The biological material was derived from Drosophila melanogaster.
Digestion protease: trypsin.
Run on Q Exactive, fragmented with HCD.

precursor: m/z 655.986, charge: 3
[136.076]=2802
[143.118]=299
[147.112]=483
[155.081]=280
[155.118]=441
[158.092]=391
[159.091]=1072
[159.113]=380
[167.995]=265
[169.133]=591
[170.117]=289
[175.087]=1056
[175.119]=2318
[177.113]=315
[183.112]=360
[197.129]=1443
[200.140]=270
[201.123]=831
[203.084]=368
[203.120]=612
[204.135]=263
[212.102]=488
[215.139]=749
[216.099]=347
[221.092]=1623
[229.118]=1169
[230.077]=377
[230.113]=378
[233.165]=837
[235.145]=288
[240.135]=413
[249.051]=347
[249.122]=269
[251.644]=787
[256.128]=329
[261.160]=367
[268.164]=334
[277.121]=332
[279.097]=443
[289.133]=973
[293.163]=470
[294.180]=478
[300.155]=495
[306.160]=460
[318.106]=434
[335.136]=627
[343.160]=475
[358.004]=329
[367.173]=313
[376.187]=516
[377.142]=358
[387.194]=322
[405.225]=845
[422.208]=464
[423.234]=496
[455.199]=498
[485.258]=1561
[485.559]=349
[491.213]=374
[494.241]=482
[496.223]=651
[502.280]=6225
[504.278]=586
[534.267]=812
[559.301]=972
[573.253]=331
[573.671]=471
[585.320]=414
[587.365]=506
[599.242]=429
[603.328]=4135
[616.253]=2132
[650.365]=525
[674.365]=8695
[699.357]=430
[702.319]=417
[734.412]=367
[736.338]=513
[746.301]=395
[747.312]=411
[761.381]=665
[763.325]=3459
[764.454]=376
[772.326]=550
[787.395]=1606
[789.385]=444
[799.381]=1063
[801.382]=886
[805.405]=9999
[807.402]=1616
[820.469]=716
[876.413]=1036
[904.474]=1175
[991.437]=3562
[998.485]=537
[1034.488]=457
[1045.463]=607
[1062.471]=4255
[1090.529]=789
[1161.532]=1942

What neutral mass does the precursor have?
The value is 1964.936 Da, the product of (m/z − 1.00728) and 3.

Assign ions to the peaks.
  805.405 y7+
  674.365 y6+
  502.280 y4+
  1062.471 b9+
  603.328 y5+
  991.437 b8+
  763.325 b6+
  175.119 y1+
  616.253 b5+
  1161.532 b10+
  787.395 y7-H2O+
  485.258 y4-NH3+
  197.129 int(PV)
  904.474 y8+
  229.118 int(LD)
  876.413 b7+
  289.133 y2-NH3+
  405.225 y3+
  233.165 int(FL-CO)
  201.123 int(LD-CO)
  1090.529 y10+
  251.644 y4++
  496.223 b8++
  203.120 y3++
  169.133 int(PV-CO)
  376.187 int(DFL)
  300.155 int(LDA)
  293.163 y5-H2O++
  306.160 y2+
  585.320 y5-H2O+
  240.135 b2-H2O+
  746.301 b6-NH3+
  158.092 y1-NH3+
  230.077 int(ND)
  491.213 int(DFLD)
  203.084 int(MA)
  261.160 int(FL)
  377.142 int(NDF)

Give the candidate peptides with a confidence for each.
- KEENDFLDAVMATPVMR [0.99]

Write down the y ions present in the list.
y1, y2, y3, y4, y5, y6, y7, y8 and y10.

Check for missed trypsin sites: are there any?
It contains 1, located after K1.

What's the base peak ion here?
Identity of m/z 805.405: y7+ - the last 7 residues (MATPVMR), charge 1+.

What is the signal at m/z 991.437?
Ion b8+ is the peak at m/z 991.437: the first 8 residues (KEENDFLD), charge 1+.